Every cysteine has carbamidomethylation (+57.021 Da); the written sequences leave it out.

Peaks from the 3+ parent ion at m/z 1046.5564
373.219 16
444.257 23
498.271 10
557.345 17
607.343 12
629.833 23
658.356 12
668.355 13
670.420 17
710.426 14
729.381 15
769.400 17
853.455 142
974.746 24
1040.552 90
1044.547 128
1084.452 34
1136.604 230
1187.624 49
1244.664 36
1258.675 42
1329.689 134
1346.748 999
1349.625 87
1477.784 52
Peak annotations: 853.455 y(7); 1136.604 y(10) +PSV; 1346.748 y(12) +PL; 769.400 b(6); 1040.552 b(9) +TAV; 1187.624 b(10) +F; 629.833 b(11)^2+ +A; 1329.689 b(12) +A
Proposed peptides:
  IYHINQTAVFAAFSEVPLPSVPLSSFFR	0.90
Chemical formula: C150H221N35O39; Mass error: +2.8 ppm; Cleavages seen: 8 of 27; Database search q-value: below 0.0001; Precursor neutral mass: 3136.647 Da; Stretches of unproven order: I1-Q6, T7-V9, F13-V16, P17-L18, P19-V21, P22-R28

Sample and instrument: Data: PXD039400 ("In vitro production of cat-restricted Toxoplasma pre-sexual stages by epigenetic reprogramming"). Species in the dataset: Homo sapiens and Toxoplasma gondii RH. Sample conditions: strain: RH AP2XII-1 mAID / AP2XI-2 mAID; material: infected human foreskin fibroblast cells; genotype: AP2XII-1 and AP2XI-2 conditional double knockdown (auxin-inducible degron); treatment: indole-3-acetic acid (AP2 depletion); time: 48 h; medium: DMEM with 10% fetal bovine serum. Proteolysis: trypsin. Data were collected on Q Exactive HF.